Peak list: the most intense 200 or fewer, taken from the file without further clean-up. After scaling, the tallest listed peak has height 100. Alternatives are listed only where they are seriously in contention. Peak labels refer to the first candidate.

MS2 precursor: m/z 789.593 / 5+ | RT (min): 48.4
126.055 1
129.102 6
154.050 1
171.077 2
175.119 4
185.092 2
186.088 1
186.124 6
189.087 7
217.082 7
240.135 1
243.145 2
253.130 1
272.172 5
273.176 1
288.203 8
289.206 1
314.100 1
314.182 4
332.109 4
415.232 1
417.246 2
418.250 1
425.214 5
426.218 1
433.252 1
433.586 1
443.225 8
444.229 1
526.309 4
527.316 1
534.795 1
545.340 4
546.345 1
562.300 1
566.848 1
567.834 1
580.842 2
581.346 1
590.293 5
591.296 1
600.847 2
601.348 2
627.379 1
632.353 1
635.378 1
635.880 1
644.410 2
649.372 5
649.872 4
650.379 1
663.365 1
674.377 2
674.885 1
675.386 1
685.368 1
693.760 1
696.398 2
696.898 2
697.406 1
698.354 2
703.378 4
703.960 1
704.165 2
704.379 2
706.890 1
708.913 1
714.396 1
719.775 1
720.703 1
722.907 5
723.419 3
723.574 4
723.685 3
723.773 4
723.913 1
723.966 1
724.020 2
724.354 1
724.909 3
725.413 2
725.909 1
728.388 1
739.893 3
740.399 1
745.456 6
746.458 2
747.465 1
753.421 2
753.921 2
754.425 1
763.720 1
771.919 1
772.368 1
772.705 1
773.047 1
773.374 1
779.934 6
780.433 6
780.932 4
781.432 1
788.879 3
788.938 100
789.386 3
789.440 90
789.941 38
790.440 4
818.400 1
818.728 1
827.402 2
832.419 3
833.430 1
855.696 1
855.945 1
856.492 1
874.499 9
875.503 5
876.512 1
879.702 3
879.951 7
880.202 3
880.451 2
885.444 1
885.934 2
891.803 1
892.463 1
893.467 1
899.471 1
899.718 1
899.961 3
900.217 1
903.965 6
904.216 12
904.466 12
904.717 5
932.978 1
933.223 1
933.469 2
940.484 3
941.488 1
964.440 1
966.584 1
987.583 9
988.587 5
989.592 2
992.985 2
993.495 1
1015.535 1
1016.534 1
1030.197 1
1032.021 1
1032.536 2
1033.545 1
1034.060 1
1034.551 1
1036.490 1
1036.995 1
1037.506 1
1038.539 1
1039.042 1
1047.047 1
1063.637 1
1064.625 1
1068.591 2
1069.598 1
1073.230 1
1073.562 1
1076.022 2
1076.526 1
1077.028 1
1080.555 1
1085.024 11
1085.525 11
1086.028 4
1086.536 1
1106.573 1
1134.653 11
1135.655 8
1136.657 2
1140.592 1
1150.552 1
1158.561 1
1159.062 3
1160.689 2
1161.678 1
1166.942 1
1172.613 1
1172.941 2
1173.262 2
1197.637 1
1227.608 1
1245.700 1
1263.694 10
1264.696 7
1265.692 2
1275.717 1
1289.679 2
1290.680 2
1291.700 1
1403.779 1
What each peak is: 175.119 = y1; 288.203 = y2; 526.309 = y4; 698.354 = y6; 827.402 = y7; 940.484 = y8; 1068.591 = y9; 534.795 = y9 2+; 1197.637 = y10; 663.365 = y11 2+; 885.444 = y15 2+; 992.985 = y17 2+; 1036.490 = y18 2+; 1085.024 = y19 2+; 723.685 = y19 3+; 1158.561 = y20 2+; 772.705 = y20 3+; 818.400 = y21 3+; 1106.573 = y29 3+; 1172.613 = y31 3+; 217.082 = b2; 332.109 = b3; 186.124 = y3-H2O 2+; 1076.022 = y19-H2O 2+; 314.100 = b3-H2O; 879.951 = b16-NH3 2+; 189.087 = a2; 289.206 = y2 iso1; 527.316 = y4 iso1; 818.728 = y21 3+ iso1; 880.451 = b16-NH3 2+ iso1; 941.488 = y8 iso1; 993.495 = y17 2+ iso1; 1036.995 = y18 2+ iso1; 1069.598 = y9 iso1; 1076.526 = y19-H2O 2+ iso1; 1077.028 = y19-H2O 2+ iso2; 1085.525 = y19 2+ iso1; 1086.028 = y19 2+ iso2; 1086.536 = y19 2+ iso3; 1159.062 = y20 2+ iso1; 1172.941 = y31 3+ iso1
Peptide: SEDPPTTPIRGNLLHFPSSQGEEEKEKLEGDHTIR
Confidence: very strong
Chemical formula: C169H267N49O60; Calculated mass: 3942.9348 Da; Bonds covered: 19 of 34; Neutral mass: 3942.929 Da
Another precursor seems to contribute: AGGKEFLETVKELR [z=2] - 186.088 = b3; 314.182 = b4; 417.246 = y3; 443.225 = b5; 545.340 = y4; 590.293 = b6; 644.410 = y5; 703.378 = b7; 745.456 = y6; 832.419 = b8; 874.499 = y7; 933.469 = b9; 987.583 = y8; 1032.536 = b10; 1134.653 = y9; 1263.694 = y10; 1289.679 = b12

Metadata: The sample is from Homo sapiens. Conditions of this sample: clinical group: histologically normal; time: fetal; material: ovary; extract: basic reversed-phase peptide fractionation; method: basic reversed-phase fractionation, LTQ Orbitrap Elite; fraction: 12. The protease used was trypsin. Fragmentation = HCD.